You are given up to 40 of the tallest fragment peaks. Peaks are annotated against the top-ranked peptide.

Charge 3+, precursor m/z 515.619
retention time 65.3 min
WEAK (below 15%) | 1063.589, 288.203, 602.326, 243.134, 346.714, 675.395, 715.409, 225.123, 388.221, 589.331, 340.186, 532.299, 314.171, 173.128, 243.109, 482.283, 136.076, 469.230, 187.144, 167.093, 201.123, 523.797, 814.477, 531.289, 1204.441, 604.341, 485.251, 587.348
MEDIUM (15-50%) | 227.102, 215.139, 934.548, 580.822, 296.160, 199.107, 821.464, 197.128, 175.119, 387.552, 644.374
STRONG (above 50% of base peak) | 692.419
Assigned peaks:
mz,ion
175.119,y_1 +R
288.203,y_2 +L
482.283,y_3 +H[+57.0215]
692.419,y_5 +PL
346.714,y_5(2+)
821.464,y_6 +E
934.548,y_7 +L
1063.589,y_8 +E
532.299,y_8(2+)
580.822,y_9(2+) +P
243.134,b_2 +EI
314.171,b_3 +A
675.395,y_5-NH3
225.123,b_2-H2O
296.160,b_3-H2O
215.139,a_2
199.107,internal-PE-CO
227.102,internal-PE
340.186,internal-PEL
469.230,internal-PELE
Interpretation: EIAAPELEPLH[+57.0215]LR
Confidence: 90%
Runners-up: -
Modified residues: carbamidomethylation on H11 | Monoisotopic mass: 1543.8358 Da | Share of listed intensity explained: 75% | Bond coverage: 10 of 12 | Precursor neutral mass: 1543.835 Da | Residues the ladder does not order: E1-I2, P9-L10

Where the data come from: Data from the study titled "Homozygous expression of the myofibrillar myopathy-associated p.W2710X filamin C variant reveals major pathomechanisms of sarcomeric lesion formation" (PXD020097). The sample under study is from Mus musculus. Sample conditions: material: soleus muscle fiber sarcoplasm, laser-microdissected; extract: tryptic digest. enzyme=trypsin. Instrument used: Q Exactive.